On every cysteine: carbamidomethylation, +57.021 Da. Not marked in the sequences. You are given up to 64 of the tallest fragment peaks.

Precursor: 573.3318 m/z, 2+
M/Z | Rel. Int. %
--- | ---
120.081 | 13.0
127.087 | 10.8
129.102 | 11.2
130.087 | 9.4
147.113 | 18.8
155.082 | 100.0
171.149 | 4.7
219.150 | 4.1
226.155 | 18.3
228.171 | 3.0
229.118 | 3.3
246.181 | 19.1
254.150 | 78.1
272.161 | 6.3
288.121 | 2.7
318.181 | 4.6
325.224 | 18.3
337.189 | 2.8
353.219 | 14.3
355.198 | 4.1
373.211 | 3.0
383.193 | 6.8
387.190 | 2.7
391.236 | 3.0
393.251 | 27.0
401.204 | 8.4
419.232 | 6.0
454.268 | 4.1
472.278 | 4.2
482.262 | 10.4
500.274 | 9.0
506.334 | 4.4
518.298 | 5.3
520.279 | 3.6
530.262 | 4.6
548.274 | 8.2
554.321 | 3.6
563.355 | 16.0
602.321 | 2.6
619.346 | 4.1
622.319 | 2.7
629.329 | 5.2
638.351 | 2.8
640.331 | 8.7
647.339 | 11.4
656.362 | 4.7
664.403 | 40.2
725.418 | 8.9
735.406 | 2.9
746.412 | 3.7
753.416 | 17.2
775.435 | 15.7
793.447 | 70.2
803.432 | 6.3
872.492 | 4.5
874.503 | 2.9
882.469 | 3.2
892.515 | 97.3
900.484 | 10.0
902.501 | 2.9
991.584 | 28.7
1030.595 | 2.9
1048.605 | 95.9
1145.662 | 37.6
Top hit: PGVVETGLFVK
Est. probability: 0.99
Lower-ranked matches: none found
PTMs: none | Elemental formula: C54H88N12O15 | Backbone bonds with an ion: 10 of 10 | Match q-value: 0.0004 | Protein match: ribose-5-phosphate isomerase (LOC113508342, A0A7E5X385) | Protein positions: 234-244 | Organism: Trichoplusia ni | Cleavage: one end was not made by the enzyme
Annotation:
120.081 → F immonium
127.087 → a2+
129.102 → y1-H2O+
130.087 → y1-NH3+
147.113 → y1+
155.082 → b2+
226.155 → a3+
228.171 → y2-H2O+
229.118 → int(VE)
246.181 → y2+
254.150 → b3+
272.161 → int(TGL)
288.121 → int(ETG)
318.181 → int(GLF)
325.224 → a4+
353.219 → b4+
387.190 → int(VETG)
393.251 → y3+
401.204 → int(ETGL)
419.232 → int(TGLF)
454.268 → a5+
482.262 → b5+
506.334 → y4+
563.355 → y5+
622.319 → b7-H2O+
640.331 → b7+
664.403 → y6+
725.418 → a8+
735.406 → b8-H2O+
753.416 → b8+
775.435 → y7-H2O+
793.447 → y7+
872.492 → a9+
874.503 → y8-H2O+
882.469 → b9-H2O+
892.515 → y8+
900.484 → b9+
991.584 → y9+
1030.595 → y10-H2O+
1048.605 → y10+
1145.662 → prec+

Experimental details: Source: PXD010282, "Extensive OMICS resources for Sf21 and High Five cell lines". Species in the dataset: Spodoptera frugiperda and Trichoplusia ni. Experimental condition: strain: High Five; material: cells; extract: tryptic peptides, high pH reversed-phase prefractionated; method: MaxQuant Andromeda peak list, HCD FTMS. Proteolysis: trypsin. Processing: isotope clusters collapsed and converted to charge 1; other peaks left as measured.